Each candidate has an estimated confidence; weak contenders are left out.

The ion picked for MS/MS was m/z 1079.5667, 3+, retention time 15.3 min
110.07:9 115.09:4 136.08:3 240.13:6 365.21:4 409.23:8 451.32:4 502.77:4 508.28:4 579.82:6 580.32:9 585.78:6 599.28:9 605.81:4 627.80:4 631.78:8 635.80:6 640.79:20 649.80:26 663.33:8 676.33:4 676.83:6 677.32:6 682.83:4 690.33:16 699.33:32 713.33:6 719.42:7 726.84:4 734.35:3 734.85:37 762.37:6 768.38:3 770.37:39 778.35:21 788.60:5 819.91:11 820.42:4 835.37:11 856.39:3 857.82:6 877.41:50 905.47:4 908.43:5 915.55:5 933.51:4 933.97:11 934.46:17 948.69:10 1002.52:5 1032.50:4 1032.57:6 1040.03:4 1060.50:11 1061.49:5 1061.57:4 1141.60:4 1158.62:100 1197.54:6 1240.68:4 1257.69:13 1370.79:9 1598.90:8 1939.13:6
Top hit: [+304.2071]-DNEDGPQHTVAAVDLLVPGVGELFGGGLR
Assignment confidence: very strong
Could also be: none in contention
Elemental formula: C136[13C]7H227N37[15N]2O46; Theoretical neutral mass: 3235.6798 Da; Error: -0.5 ppm; Bonds covered: 17 of 28; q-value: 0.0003; Protein match: Asparaginyl-tRNA synthetase (NARS2, Q96I59); Protein positions: 380-408; Precursor neutral mass: 3235.678 Da; Order not fixed by the main ion series: D1-E3, P6-Q7, G19-V20, G21-E22, L23-R29
Assigned peaks: y7 at 719.42 | y9 at 905.47 | y11 at 1061.57 | y12 at 1158.62 | y12++ at 579.82 | y13 at 1257.69 | y14 at 1370.79 | y16 at 1598.90 | y20 at 1939.13 | b3 at 663.33 | b4 at 778.35 | b5 at 835.37 | b7 at 1060.50 | b8 at 1197.54 | b8++ at 599.28 | b9++ at 649.80 | b10++ at 699.33 | b11++ at 734.85 | b12++ at 770.37 | b13++ at 819.91 | b14++ at 877.41 | b15++ at 933.97 | b17++ at 1040.03 | y12-NH3 at 1141.60 | y13-NH3 at 1240.68 | b9-H2O++ at 640.79 | b10-H2O++ at 690.33 | H immonium at 110.07 | b15++ isotope at 934.46

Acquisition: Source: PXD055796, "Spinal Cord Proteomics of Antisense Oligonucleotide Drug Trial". This one is from Homo sapiens. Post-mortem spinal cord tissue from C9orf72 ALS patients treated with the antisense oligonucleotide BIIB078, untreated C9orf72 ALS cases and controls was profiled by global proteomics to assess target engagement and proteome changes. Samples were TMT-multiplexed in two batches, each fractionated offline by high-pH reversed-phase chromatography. Conditions of this sample: run type: fraction series; material: spinal cord tissue; extract: high-pH reversed-phase peptide fraction; fraction: 87. For digestion, trypsin was used. Acquisition details: instrument Orbitrap Astral, fragmentation HCD.